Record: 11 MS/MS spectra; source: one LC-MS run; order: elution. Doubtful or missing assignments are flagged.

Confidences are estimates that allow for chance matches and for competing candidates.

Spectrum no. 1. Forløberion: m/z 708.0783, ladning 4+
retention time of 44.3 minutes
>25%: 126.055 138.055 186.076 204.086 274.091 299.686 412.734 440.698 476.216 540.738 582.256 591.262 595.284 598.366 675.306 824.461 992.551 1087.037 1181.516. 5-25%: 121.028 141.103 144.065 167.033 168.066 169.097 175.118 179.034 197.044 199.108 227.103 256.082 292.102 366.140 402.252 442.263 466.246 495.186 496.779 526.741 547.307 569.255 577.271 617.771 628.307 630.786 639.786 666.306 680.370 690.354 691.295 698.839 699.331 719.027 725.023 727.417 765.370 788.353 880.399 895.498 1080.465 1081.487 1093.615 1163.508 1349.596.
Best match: SSARPEHDAETPAPEPVAGVR with O-linked sugar of composition HexNAc1Hex1NeuAc1 (+656.228 Da) (unlocalised), strong, 90%
Neutral mass: 2828.284 Da
Explained peaks: {"138.06": "HexNAc fragment oxonium", "141.10": "internal PA-CO", "144.07": "HexNAc fragment oxonium", "168.07": "HexNAc-2H2O oxonium", "169.10": "internal PA", "175.12": "y1", "186.08": "HexNAc-H2O oxonium", "199.11": "internal TP", "204.09": "HexNAc oxonium", "227.10": "internal PE", "274.09": "NeuAc-H2O oxonium", "292.10": "NeuAc oxonium", "299.69": "y6 2+", "366.14": "HexHexNAc oxonium", "412.73": "y8 2+", "440.70": "b8 2+", "476.22": "b9 2+", "496.78": "y10 2+", "540.74": "b10 2+", "547.31": "y11 2+", "582.26": "b11-H2O 2+", "591.26": "b11 2+", "598.37": "y6", "628.31": "b6", "630.79": "b12-H2O 2+", "639.79": "b12 2+", "666.31": "b13-H2O 2+", "675.31": "b13 2+", "725.02": "Y0 3+", "788.35": "b15 2+", "824.46": "y8", "895.50": "y9", "992.55": "y10", "1080.47": "b10", "1087.04": "Y0 2+", "1163.51": "b11-H2O", "1181.52": "b11", "1349.60": "b13"}

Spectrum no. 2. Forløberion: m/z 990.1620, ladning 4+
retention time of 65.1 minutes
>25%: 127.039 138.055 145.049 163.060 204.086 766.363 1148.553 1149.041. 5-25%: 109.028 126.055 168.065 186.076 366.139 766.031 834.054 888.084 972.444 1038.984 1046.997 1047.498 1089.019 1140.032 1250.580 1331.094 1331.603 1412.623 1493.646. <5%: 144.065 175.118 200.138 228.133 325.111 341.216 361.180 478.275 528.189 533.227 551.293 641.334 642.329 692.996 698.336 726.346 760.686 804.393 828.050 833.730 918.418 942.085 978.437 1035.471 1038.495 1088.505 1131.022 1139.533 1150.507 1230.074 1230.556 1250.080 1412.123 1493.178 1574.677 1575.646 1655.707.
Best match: NLLHYYN(+1864.63)QSAGGSHTFQR, strong, 90%
Modifications: an N-glycan of composition HexNAc2Hex9 on N7; Calculated mass: 3956.6216 Da; Precursor mass error: -0.7 ppm; Explained intensity: 36%; Neutral mass: 3956.619 Da
Explained peaks: {"138.06": "HexNAc fragment oxonium", "144.07": "HexNAc fragment oxonium", "168.07": "HexNAc-2H2O oxonium", "175.12": "y1", "186.08": "HexNAc-H2O oxonium", "200.14": "a2", "204.09": "HexNAc oxonium", "228.13": "b2", "341.22": "b3", "366.14": "HexHexNAc oxonium", "478.28": "b4", "528.19": "Hex2HexNAc oxonium", "551.29": "y4", "641.33": "b5", "698.34": "Y0 3+", "766.03": "Y1 3+", "804.39": "b6", "833.73": "Y2 3+", "1047.00": "Y0 2+", "1047.50": "y10", "1148.55": "Y1 2+", "1250.08": "Y2 2+", "1331.09": "Y3 2+", "1412.12": "Y4 2+", "1412.62": "Y4 2+ 13C", "1493.18": "Y5 2+"}

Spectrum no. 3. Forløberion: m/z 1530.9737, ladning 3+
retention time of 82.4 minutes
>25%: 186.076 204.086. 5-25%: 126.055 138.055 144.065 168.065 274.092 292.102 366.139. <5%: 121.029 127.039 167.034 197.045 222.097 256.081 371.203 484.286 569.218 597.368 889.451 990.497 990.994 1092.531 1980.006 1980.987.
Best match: unknown
Neutral mass: 4589.899 Da

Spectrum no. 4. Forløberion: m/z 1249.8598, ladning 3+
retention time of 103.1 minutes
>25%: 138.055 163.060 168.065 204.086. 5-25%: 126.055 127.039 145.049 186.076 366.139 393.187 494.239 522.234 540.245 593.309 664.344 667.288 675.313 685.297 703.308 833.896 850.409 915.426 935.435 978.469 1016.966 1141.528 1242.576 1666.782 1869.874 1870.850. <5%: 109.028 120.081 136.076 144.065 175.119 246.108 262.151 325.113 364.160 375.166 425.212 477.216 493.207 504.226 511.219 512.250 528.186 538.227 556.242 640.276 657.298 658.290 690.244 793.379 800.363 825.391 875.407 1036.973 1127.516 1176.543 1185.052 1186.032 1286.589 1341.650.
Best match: TGSFFYPGGN(+1378.48)VTYQGEAVTMSR, strong, 90%
Modifications: an N-glycan of composition HexNAc2Hex6 on N10; Calculated mass: 3746.5551 Da; Precursor mass error: +0.7 ppm; Explained intensity: 69%; Neutral mass: 3746.558 Da
Explained peaks: {"120.08": "immonium F", "136.08": "immonium Y", "138.06": "HexNAc fragment oxonium", "144.07": "HexNAc fragment oxonium", "168.07": "HexNAc-2H2O oxonium", "175.12": "y1", "186.08": "HexNAc-H2O oxonium", "204.09": "HexNAc oxonium", "246.11": "b3", "262.15": "y2", "366.14": "HexHexNAc oxonium", "375.17": "b4-H2O", "393.19": "y3", "425.21": "internal PGGNV", "477.22": "y4-NH3", "494.24": "y4", "512.25": "a5", "522.23": "b5-H2O", "540.25": "b5", "593.31": "y5", "664.34": "y6", "675.31": "a6", "685.30": "b6-H2O", "703.31": "b6", "793.38": "y7", "800.36": "b7", "825.39": "y16-NH3 2+", "833.90": "y16 2+", "850.41": "y8", "915.43": "y17 2+", "978.47": "y9", "1127.52": "b11", "1141.53": "y10", "1185.05": "Y0 2+", "1242.58": "y11", "1286.59": "Y1 2+", "1341.65": "y12", "1666.78": "y16"}

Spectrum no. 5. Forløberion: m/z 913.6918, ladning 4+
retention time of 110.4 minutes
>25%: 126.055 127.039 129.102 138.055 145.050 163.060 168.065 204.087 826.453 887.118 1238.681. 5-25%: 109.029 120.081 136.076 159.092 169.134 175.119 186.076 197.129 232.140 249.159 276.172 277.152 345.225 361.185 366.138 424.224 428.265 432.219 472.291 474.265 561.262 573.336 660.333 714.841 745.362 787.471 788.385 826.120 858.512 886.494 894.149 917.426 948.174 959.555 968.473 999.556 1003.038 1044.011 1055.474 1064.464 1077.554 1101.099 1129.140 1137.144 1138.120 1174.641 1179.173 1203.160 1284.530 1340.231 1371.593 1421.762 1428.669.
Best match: KFPVPFQKEN(+1378.48)VTATLVELGR, strong, 90%
Modifications: an N-glycan of composition HexNAc2Hex6 on N10; Calculated mass: 3650.7336 Da; Precursor mass error: +1.2 ppm; Explained intensity: 45%; Neutral mass: 3650.738 Da
Explained peaks: {"120.08": "immonium F", "138.06": "HexNAc fragment oxonium", "168.07": "HexNAc-2H2O oxonium", "169.13": "internal PV-CO", "175.12": "y1", "186.08": "HexNAc-H2O oxonium", "197.13": "internal PV", "204.09": "HexNAc oxonium", "232.14": "y2", "276.17": "b2", "345.23": "y3", "366.14": "HexHexNAc oxonium", "472.29": "b4", "474.27": "y4", "573.34": "y5", "787.47": "y7", "826.12": "Y1 3+", "826.45": "b7-H2O", "858.51": "y8", "959.56": "y9", "999.56": "y18 2+", "1137.14": "Y0 2+", "1238.68": "Y1 2+", "1340.23": "Y2 2+"}

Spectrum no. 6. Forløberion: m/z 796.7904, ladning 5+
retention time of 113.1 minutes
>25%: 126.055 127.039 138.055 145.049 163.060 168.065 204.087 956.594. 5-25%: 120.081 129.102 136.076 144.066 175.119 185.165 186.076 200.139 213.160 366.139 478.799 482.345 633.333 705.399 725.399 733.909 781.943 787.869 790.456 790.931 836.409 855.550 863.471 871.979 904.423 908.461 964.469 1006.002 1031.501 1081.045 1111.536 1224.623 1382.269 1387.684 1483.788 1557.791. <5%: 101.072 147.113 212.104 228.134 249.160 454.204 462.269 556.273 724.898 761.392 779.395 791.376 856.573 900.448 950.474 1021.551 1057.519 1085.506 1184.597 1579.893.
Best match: VILRPYLTPNNQGLYIFQGN(+1216.42)STVR, strong, 90%
Modifications: an N-glycan of composition HexNAc2Hex5 on N20; Calculated mass: 3978.9096 Da; Precursor mass error: +1.5 ppm; Explained intensity: 61%; Neutral mass: 3978.916 Da
Explained peaks: {"101.07": "immonium Q", "120.08": "immonium F", "136.08": "immonium Y", "138.06": "HexNAc fragment oxonium", "144.07": "HexNAc fragment oxonium", "168.07": "HexNAc-2H2O oxonium", "175.12": "y1", "185.17": "a2", "186.08": "HexNAc-H2O oxonium", "204.09": "HexNAc oxonium", "212.10": "internal PN", "213.16": "b2", "366.14": "HexHexNAc oxonium", "454.20": "internal PNNQ", "462.27": "y4", "478.80": "b8 2+", "482.35": "b4", "633.33": "y6", "705.40": "b12 2+", "724.90": "b13-H2O 2+", "725.40": "b13-NH3 2+", "733.91": "b13 2+", "761.39": "y7", "781.94": "b14-NH3 2+", "790.46": "b14 2+", "855.55": "b7", "863.47": "b15-NH3 2+", "871.98": "b15 2+", "908.46": "y8", "956.59": "b8", "1021.55": "y9", "1184.60": "y10", "1382.27": "Y0 2+", "1483.79": "Y1 2+", "1579.89": "b14"}

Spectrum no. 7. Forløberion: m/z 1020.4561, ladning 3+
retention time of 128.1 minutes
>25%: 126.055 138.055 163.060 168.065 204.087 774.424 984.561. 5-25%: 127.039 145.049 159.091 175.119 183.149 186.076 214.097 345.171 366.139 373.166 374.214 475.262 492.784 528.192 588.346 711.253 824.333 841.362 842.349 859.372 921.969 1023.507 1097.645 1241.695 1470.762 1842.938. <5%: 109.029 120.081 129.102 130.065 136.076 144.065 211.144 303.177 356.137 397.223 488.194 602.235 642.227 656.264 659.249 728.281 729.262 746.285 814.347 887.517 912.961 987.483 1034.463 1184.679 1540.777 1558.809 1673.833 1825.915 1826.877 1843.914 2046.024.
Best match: WWDN(+1216.42)GSIPIWITAQR, strong, 90%
Modifications: an N-glycan of composition HexNAc2Hex5 on N4; Calculated mass: 3058.3442 Da; Precursor mass error: +0.8 ppm; Explained intensity: 78%; Neutral mass: 3058.346 Da
Explained peaks: {"138.06": "HexNAc fragment oxonium", "144.07": "HexNAc fragment oxonium", "159.09": "immonium W", "168.07": "HexNAc-2H2O oxonium", "175.12": "y1", "183.15": "internal IP-CO", "186.08": "HexNAc-H2O oxonium", "204.09": "HexNAc oxonium", "211.14": "internal IP", "303.18": "y2", "345.17": "a2", "366.14": "HexHexNAc oxonium", "373.17": "b2", "374.21": "y3", "397.22": "internal PIW", "475.26": "y4", "488.19": "b3", "492.78": "y8 2+", "528.19": "Hex2HexNAc oxonium", "588.35": "y5", "602.24": "b4", "642.23": "b5-NH3", "659.25": "b5", "728.28": "b6-H2O", "729.26": "b6-NH3", "746.29": "b6", "774.42": "y6", "841.36": "b7-H2O", "842.35": "b7-NH3", "859.37": "b7", "887.52": "y7", "921.97": "Y0 2+", "984.56": "y8", "1023.51": "Y1 2+", "1097.65": "y9", "1184.68": "y10", "1241.70": "y11", "1470.76": "y13", "1842.94": "Y0", "2046.02": "Y1"}

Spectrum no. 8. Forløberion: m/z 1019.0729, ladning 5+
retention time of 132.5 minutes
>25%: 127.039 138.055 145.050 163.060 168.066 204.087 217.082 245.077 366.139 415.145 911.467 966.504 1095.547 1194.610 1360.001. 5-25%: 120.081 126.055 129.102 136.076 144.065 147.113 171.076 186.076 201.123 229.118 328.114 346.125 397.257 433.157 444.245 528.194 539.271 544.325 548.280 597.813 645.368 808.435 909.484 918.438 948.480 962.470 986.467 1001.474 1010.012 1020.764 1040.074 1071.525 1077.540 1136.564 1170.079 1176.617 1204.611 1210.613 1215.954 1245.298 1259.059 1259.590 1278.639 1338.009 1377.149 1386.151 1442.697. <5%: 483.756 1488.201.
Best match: none found
Neutral mass: 5090.328 Da

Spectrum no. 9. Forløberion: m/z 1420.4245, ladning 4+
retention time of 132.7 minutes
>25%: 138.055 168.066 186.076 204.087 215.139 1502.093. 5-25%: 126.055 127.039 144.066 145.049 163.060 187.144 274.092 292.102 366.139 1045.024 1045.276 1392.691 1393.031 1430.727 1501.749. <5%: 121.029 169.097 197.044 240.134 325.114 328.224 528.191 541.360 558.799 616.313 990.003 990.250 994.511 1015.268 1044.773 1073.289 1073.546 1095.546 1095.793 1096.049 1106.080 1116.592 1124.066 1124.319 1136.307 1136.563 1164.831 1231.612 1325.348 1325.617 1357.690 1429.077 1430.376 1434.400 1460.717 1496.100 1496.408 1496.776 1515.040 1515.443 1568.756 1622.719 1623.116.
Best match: none found
Neutral mass: 5677.669 Da

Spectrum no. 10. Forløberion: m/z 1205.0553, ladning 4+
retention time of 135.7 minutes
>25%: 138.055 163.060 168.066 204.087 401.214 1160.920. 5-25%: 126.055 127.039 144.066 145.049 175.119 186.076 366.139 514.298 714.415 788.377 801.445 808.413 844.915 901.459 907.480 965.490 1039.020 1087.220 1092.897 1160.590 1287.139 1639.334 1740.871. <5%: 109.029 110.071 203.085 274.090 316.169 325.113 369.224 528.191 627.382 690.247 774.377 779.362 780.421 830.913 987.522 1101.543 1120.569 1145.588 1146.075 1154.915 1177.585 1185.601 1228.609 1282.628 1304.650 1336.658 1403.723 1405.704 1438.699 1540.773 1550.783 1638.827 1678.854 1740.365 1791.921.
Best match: AMLLNQHVPMESSHLLQFVN(+1540.53)WSSLLPER, strong, 90%
Modifications: an N-glycan of composition HexNAc2Hex7 on N20; Calculated mass: 4816.1869 Da; Precursor mass error: +1.1 ppm; Explained intensity: 72%; Neutral mass: 4816.192 Da
Explained peaks: {"110.07": "immonium H", "138.06": "HexNAc fragment oxonium", "144.07": "HexNAc fragment oxonium", "168.07": "HexNAc-2H2O oxonium", "175.12": "y1", "186.08": "HexNAc-H2O oxonium", "203.09": "b2", "204.09": "HexNAc oxonium", "316.17": "b3", "366.14": "HexHexNAc oxonium", "401.21": "y3", "514.30": "y4", "528.19": "Hex2HexNAc oxonium", "627.38": "y5", "714.42": "y6", "779.36": "b14-H2O 2+", "780.42": "a7", "788.38": "b14 2+", "801.45": "y7", "808.41": "b7", "844.92": "b15 2+", "901.46": "b16 2+", "907.48": "b8", "965.49": "b17 2+", "987.52": "y8", "1039.02": "b18 2+", "1092.90": "Y0 3+", "1160.59": "Y1 3+", "1160.92": "Y1 3+ 13C", "1185.60": "y20 2+", "1638.83": "Y0 2+", "1639.33": "Y0 2+ 13C", "1740.37": "Y1 2+", "1740.87": "Y1 2+ 13C"}

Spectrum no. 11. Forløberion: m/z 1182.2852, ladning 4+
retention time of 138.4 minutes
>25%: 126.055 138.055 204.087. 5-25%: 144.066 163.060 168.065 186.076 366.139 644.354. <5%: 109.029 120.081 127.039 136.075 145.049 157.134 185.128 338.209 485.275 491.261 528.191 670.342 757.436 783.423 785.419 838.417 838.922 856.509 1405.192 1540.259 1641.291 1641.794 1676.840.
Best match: not identified
Neutral mass: 4725.112 Da

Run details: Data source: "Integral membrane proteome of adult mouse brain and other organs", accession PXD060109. The sample under study is from Mus musculus. The sample: genotype: wild type; material: intestine; extract: integral membrane fraction (carbonate-extracted); time: adult. Digested with trypsin.